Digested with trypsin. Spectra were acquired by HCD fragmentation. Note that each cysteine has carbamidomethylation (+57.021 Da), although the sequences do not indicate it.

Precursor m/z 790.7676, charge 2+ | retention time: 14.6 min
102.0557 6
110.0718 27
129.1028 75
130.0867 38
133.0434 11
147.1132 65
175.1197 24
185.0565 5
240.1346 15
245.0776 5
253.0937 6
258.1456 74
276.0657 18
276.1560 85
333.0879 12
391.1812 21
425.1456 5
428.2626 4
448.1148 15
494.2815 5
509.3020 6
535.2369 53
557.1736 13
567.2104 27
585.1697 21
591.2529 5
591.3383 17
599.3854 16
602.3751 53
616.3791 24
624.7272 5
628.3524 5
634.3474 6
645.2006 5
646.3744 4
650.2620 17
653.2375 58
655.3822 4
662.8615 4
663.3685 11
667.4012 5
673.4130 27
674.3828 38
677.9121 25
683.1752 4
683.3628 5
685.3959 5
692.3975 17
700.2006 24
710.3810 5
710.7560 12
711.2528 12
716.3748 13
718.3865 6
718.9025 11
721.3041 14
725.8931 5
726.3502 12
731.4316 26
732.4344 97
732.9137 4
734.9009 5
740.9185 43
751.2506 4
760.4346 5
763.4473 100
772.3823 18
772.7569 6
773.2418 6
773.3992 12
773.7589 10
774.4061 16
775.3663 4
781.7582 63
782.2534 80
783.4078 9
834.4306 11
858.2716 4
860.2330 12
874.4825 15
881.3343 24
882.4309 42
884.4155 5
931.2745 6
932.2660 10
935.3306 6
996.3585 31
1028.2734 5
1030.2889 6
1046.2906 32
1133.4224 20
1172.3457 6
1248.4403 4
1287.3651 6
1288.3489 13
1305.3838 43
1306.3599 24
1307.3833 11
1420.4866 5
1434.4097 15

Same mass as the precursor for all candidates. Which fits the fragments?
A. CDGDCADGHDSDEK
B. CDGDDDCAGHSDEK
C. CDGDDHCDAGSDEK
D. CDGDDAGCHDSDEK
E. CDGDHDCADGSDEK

E.

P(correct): 99%
Annotated peaks:
102.0557: imm. E
110.0718: imm. H
129.1028: y1-H2O
130.0867: y1-NH3
133.0434: a1
147.1132: y1
245.0776: DE internal
253.0937: DH internal
258.1456: y2-H2O
276.0657: b2
276.1560: y2
333.0879: b3
391.1812: y3
425.1456: DGDH internal
448.1148: b4
535.2369: y5
567.2104: y10 2+
585.1697: b5
624.7272: y11 2+
650.2620: y6
653.2375: y12 2+
700.2006: b6
710.7560: y13 2+
711.2528: y13 2+ isotope
721.3041: y7
781.7582: precursor-H2O 2+
782.2534: precursor-NH3 2+
860.2330: b7
881.3343: y8
931.2745: b8
996.3585: y9
1028.2734: b9-H2O
1046.2906: b9
1133.4224: y10
1172.3457: b11-H2O
1248.4403: y11
1287.3651: b12-H2O
1305.3838: b12
1420.4866: y13
1434.4097: b13